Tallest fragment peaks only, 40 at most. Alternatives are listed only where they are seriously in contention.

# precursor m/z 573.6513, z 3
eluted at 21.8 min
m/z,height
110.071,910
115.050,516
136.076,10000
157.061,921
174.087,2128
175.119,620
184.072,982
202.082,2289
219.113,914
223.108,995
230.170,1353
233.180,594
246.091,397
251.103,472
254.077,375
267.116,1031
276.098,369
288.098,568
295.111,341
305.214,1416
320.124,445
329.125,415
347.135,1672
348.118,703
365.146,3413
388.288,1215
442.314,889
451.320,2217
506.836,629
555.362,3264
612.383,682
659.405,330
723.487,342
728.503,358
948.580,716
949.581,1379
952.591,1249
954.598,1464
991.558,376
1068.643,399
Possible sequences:
#1 NSYMNPEK(tmtpro)K(tmtpro): 0.99
Chemical formula: C63[13C]14H125N15[15N]4O22S
Intensity explained: 69%
Cleavages seen: 7 of 8
Peak identities:
* 451.320 = y1+
* 442.314 = y2++
* 506.836 = y3++
* 555.362 = y4++
* 612.383 = y5++
* 202.082 = b2+
* 365.146 = b3+
* 184.072 = b2-H2O+
* 347.135 = b3-H2O+
* 348.118 = b3-NH3+
* 174.087 = a2+
* 223.108 = internal SY-CO
* 246.091 = internal MN
* 251.103 = internal SY
* 267.116 = internal YM-CO
* 295.111 = internal YM
* 659.405 = internal PEK(tmtpro)
* 136.076 = imm. Y
* 305.214 = intact tag

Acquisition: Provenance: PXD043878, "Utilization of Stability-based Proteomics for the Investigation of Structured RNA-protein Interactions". In terms of species, the sample is from Homo sapiens. Conditions of this sample: strain: LNCaP; material: nuclear lysate. Protease used: trypsin. How were the spectra acquired? On Orbitrap Exploris 480, using HCD.